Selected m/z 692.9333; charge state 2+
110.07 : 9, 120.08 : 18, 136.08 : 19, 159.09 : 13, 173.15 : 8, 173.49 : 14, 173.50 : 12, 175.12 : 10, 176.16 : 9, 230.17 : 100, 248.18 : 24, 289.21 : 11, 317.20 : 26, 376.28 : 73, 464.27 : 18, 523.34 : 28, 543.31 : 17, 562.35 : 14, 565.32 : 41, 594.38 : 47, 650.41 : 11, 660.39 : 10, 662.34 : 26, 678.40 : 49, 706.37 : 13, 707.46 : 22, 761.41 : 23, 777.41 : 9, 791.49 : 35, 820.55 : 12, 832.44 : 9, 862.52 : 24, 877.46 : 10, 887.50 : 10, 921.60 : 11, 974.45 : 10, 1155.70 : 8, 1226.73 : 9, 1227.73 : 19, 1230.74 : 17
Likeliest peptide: [TMT6plex]-SFTLIAFK[TMT6plex] (very strong)
Modifications: a TMT 6/10/11-plex tag on the N-terminus and a TMT 6/10/11-plex tag on K8
Molecular formula: C62[13C]8H111N11[15N]2O15
Calculated mass: 1383.8532 Da
Bonds covered: 7 of 7
Fragment ions:
- F immonium, 120.08
- whole tag, 230.17
- a1, 289.21
- b1, 317.20
- y1, 376.28
- b2, 464.27
- y2, 523.34
- b3, 565.32
- y3, 594.38
- a4, 650.41
- b4-H2O, 660.39
- b4, 678.40
- y4, 707.46
- b5, 791.49
- y5, 820.55
- b6, 862.52
- y6, 921.60

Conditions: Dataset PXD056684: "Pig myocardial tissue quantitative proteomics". The sample was taken from Sus scrofa domesticus. Recorded for this sample: strain: Large White; material: myocardial tissue. The digesting enzyme was trypsin. MS/MS on Orbitrap Fusion, fragmentation by HCD.